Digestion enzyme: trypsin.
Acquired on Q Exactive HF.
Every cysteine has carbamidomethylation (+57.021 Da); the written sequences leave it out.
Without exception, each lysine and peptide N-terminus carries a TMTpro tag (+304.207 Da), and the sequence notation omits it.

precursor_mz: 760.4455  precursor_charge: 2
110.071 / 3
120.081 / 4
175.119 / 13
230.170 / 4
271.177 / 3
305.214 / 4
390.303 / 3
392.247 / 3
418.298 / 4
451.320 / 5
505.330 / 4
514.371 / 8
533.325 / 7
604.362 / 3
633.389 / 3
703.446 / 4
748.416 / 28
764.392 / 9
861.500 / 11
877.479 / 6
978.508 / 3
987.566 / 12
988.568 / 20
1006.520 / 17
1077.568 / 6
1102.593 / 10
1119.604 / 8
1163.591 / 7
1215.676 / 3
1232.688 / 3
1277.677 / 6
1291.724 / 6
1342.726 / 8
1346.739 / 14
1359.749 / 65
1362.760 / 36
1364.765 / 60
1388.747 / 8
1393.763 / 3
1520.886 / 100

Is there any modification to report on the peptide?
No, there is none to report.

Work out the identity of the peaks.
175.119 = y1 +R, 514.371 = y4 +LLI, 987.566 = y8, 1102.593 = y9 +D, 418.298 = b1 +L, 533.325 = b2 +D, 604.362 = b3 +A, 764.392 = b4 +C, 877.479 = b5 +L, 1006.520 = b6 +E, 1119.604 = b7 +L, 1232.688 = b8 +L, 271.177 = y2-NH3, 390.303 = a1, 505.330 = a2, 305.214 = cleaved tag

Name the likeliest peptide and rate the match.
#1 LDACLELLIR (confidence 0.99)

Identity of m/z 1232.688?
The peak at m/z 1232.688 belongs to b8, i.e. the first 8 residues (LDACLELL), charge 1+.